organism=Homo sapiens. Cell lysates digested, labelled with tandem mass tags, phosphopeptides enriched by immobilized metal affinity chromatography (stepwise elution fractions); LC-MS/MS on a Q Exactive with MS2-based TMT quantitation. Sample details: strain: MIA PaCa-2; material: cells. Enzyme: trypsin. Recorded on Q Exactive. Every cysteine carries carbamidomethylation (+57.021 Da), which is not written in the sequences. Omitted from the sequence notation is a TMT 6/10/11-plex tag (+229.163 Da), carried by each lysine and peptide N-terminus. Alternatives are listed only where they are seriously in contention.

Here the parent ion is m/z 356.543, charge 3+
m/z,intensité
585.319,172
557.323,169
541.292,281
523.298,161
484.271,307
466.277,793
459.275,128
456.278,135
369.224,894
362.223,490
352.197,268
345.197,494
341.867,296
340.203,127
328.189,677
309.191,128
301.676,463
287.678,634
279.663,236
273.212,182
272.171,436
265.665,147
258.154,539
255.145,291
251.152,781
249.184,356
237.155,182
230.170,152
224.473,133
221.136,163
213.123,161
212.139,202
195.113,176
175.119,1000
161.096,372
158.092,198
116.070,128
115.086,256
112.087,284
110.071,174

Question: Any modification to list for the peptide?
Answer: No, there is none to report.

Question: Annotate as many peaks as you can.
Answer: 175.119 y1; 369.224 y3; 466.277 y4; 251.152 b2^2; 258.154 int RT; 345.197 b1; 301.676 b3^2; 272.171 y2; 484.271 b2-NH3; 255.145 y2-NH3; 112.087 immonium R-NH3; 352.197 y3-NH3; 158.092 y1-NH3; 195.113 int PP; 585.319 b3-NH3; 230.170 whole tag

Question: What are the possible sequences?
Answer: DRTPPPR, 99%

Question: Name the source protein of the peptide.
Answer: Putative ribosomal protein eS26-like (RPS26P11, Q5JNZ5), residues 94 to 100 (not unique: other genes encoding it, 1).

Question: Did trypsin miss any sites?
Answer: The missed-cleavage count is 1, with no cut after R2.

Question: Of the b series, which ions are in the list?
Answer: b1, b2 and b3.